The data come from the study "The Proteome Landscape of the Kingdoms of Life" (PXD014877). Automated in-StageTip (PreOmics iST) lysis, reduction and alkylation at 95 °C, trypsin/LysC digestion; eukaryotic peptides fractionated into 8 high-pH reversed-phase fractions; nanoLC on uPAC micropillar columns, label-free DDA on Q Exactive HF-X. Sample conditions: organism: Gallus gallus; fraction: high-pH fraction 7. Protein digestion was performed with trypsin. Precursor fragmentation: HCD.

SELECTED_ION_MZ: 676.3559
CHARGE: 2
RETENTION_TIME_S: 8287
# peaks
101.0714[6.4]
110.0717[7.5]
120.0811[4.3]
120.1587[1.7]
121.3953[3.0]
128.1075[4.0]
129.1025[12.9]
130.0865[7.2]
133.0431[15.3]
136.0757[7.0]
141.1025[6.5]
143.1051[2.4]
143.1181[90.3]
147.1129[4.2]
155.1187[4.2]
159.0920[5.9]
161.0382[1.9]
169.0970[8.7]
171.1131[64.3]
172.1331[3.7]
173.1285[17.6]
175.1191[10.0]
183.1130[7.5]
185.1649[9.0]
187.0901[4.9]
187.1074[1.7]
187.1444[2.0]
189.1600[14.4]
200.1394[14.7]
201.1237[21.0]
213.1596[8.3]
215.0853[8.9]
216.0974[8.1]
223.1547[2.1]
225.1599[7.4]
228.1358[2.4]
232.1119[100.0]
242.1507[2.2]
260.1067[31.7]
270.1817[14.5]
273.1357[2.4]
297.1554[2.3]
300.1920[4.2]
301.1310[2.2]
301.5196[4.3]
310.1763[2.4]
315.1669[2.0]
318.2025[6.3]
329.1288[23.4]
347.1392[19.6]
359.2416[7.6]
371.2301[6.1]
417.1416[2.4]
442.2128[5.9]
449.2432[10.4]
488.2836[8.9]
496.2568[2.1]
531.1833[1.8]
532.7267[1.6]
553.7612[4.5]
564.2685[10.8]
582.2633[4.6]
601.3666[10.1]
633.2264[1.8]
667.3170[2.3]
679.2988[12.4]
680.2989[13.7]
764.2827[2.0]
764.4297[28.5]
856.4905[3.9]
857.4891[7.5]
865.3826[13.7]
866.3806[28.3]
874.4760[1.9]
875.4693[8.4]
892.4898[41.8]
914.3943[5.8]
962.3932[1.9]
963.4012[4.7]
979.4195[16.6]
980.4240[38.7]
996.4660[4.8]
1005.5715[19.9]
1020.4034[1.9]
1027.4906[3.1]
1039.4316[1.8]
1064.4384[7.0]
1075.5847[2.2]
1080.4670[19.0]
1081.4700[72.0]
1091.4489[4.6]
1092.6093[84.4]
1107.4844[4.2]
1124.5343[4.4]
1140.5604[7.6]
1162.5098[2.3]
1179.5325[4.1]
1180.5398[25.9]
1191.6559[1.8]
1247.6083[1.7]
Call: C[Carbamidomethyl]VSIQYLEAIR (99%)
Modifications: carbamidomethylation on C1
Monoisotopic mass: 1350.6966 Da
Error: +0.5 ppm
Matched intensity: 36%
Backbone bonds with an ion: 8 of 10
Organism: Gallus gallus
Neutral mass: 1350.697 Da
Residues whose order the peaks leave open: C1-V2, A9-I10
Fragment annotation: {"Q immonium": 101.07, "a1": 133.04, "Y immonium": 136.08, "y1": 175.12, "a2": 232.11, "b2": 260.11, "int(VSI)": 300.19, "b3-H2O": 329.13, "b3": 347.14, "y3": 359.24, "b4-H2O": 442.21, "y4": 488.28, "y5": 601.37, "y6": 764.43, "y7-H2O": 874.48, "y7-NH3": 875.47, "y7": 892.49, "y8": 1005.57, "y9-NH3": 1075.58, "y9": 1092.61}